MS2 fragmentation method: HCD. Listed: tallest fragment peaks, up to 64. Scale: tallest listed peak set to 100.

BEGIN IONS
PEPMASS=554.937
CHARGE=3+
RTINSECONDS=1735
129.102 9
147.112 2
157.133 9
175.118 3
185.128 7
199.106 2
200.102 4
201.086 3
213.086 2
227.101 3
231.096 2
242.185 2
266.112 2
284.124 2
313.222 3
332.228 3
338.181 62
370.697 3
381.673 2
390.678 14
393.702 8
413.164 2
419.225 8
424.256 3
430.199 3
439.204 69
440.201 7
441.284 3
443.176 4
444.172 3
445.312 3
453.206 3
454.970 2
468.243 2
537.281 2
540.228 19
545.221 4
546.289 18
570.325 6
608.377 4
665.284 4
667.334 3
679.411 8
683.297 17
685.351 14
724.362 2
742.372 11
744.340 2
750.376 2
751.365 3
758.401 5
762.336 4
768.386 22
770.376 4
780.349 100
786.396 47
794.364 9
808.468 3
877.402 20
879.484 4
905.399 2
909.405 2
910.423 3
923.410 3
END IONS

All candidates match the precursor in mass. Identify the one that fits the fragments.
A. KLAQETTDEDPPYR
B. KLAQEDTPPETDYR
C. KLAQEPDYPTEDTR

Option B. Count of matched b and y ions: 6 for A, 15 for B and 5 for C.

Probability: 99%
Fragment matches: 157.133 [LA-CO internal], 175.118 [y1], 185.128 [LA internal], 199.106 [TP internal], 200.102 [AQ internal], 213.086 [ET-H2O internal], 227.101 [PE internal], 231.096 [ET internal], 242.185 [b2], 313.222 [b3], 338.181 [y2], 381.673 [y6-H2O^2+], 390.678 [y6^2+], 393.702 [b7^2+], 424.256 [b4-NH3], 430.199 [y7-H2O^2+], 439.204 [y7^2+], 441.284 [b4], 443.176 [EDTP internal], 444.172 [AQED internal], 453.206 [y3], 540.228 [PPETD internal], 570.325 [b5], 665.284 [y5-H2O], 667.334 [b6-H2O], 683.297 [y5], 685.351 [b6], 758.401 [a7], 762.336 [y6-H2O], 768.386 [b7-H2O], 780.349 [y6], 786.396 [b7], 877.402 [y7]